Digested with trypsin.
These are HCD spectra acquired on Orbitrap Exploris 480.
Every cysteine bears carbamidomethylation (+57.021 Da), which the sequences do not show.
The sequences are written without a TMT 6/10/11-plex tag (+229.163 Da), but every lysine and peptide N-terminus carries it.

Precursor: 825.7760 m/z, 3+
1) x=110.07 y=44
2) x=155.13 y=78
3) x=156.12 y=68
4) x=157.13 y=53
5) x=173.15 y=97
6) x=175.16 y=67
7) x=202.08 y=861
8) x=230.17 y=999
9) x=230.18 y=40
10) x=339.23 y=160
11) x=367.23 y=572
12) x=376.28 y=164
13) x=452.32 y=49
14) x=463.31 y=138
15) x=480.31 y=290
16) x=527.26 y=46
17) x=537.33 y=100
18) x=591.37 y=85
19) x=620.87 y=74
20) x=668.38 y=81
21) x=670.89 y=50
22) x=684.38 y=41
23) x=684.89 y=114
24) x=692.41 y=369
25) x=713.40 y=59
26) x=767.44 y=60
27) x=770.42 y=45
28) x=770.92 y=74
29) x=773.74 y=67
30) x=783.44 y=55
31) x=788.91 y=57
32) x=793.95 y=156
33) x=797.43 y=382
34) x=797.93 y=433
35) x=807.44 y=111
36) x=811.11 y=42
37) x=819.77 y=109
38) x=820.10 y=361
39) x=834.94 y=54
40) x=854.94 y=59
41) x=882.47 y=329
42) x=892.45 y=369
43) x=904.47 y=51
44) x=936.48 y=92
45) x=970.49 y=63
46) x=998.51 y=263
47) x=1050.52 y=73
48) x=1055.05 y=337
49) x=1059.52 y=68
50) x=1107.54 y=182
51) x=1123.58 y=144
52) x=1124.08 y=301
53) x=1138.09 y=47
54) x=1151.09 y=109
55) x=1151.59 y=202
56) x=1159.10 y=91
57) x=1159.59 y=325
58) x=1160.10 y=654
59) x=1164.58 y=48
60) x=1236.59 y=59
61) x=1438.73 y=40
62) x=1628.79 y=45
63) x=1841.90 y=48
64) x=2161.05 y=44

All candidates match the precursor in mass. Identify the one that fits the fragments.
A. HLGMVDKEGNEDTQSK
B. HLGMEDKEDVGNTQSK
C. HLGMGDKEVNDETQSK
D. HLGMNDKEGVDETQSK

Option: A; peptide: HLGMVDKEGNEDTQSK. Ion matches (b and y): 25 for A, 14 for B, 16 for C and 15 for D.

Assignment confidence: 99%
Labelled peaks: [(230.17, "whole tag"), (367.23, "b1"), (797.93, "y10^2+ iso1"), (797.43, "y10^2+"), (692.41, "y4"), (892.45, "b12^2+"), (820.10, "prec-NH3^3+"), (1055.05, "y15^2+"), (882.47, "b6"), (480.31, "b2"), (998.51, "y14^2+"), (1107.54, "y8"), (376.28, "y1"), (339.23, "a1"), (463.31, "y2"), (684.89, "b8^2+"), (807.44, "y5"), (819.77, "prec-H2O^3+"), (537.33, "b3"), (936.48, "y6"), (591.37, "y3"), (668.38, "b4"), (770.92, "b10^2+ iso1"), (1050.52, "y7"), (767.44, "b5"), (1236.59, "y9"), (854.94, "y11^2+"), (713.40, "b9^2+"), (788.91, "y10-NH3^2+"), (834.94, "b11^2+"), (904.47, "y12^2+"), (452.32, "a2"), (770.42, "b10^2+"), (110.07, "Imm-H")]